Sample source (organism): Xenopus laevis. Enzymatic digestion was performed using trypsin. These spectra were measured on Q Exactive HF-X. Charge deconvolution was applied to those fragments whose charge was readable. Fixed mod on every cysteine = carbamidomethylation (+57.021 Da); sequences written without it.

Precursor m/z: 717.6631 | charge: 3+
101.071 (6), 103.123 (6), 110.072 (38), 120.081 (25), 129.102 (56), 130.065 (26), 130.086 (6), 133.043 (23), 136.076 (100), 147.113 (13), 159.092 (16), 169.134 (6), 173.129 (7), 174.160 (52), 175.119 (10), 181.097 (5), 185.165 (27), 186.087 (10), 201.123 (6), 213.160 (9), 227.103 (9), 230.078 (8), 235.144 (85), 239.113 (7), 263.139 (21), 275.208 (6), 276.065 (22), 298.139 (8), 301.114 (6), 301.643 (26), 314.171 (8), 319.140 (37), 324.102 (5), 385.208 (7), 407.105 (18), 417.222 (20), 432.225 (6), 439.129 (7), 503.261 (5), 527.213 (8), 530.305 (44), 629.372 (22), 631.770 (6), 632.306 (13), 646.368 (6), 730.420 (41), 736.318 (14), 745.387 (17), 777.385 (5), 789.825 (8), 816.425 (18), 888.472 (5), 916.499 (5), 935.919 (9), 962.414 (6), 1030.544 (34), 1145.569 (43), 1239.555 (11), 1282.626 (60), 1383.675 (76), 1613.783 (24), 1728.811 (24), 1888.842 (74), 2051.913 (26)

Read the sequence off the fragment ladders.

The neutral mass calculated from the precursor m/z 717.6631 and charge 3+ is 2149.967 Da.

Stepping through the y ions from the C-terminus, beginning from water plus a proton (19.018):
y1 175.119: +156.101 = R
y3 417.222: +242.103 = possibly N + Q
y4 530.305: +113.083 = L/I
y5 629.372: +99.067 = V
y6 730.420: +101.048 = T
y7 916.499: +186.079 = W
y ion 1030.544: +114.045 = a gap consistent with N, or G + G
y ion 1145.569: +115.025 = D
y ion 1282.626: +137.057 = H
y ion 1383.675: +101.049 = T
y ion 1613.783: +230.108 = possibly E + T, or M + V
y ion 1728.811: +115.028 = D
y ion 1888.842: +160.031 = C(+57.02)
y ion 2051.913: +163.071 = Y
From the last y ion up to MH+: 99.06 = V

What the steps support is VYCD(230.108 Da)THD(114.045 Da)WTVL(242.103 Da)R; they leave the rest open. L stands for leucine or isoleucine, which have the same mass.

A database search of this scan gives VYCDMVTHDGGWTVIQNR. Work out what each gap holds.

230.108: MV, 230.109 by calculation
114.045: GG, 114.043 by calculation
242.103: QN, 242.102 by calculation
Calculated mass 2149.967 Da; observed 2149.967 Da.

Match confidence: firm, 99%
Peaks accounted for: imm(Q) at 101.071 | imm(H) at 110.072 | imm(C(cam)) at 133.043 | imm(Y) at 136.076 | imm(W) at 159.092 | int. VT-CO at 173.129 | y1 at 175.119 | int. VI-CO at 185.165 | int. VT at 201.123 | int. VI at 213.160 | int. DGG at 230.078 | a2 at 235.144 | int. TH at 239.113 | b2 at 263.139 | int. CD at 276.065 | int. YC at 324.102 | int. CDM at 407.105 | y3 at 417.222 | int. YCD at 439.129 | y4 at 530.305 | y5 at 629.372 | y6 at 730.420 | y7 at 916.499 | y16-H2O^2 at 935.919 | y9 at 1030.544 | y10 at 1145.569 | y11 at 1282.626 | y12 at 1383.675 | y14 at 1613.783 | y15 at 1728.811 | y16 at 1888.842 | y17 at 2051.913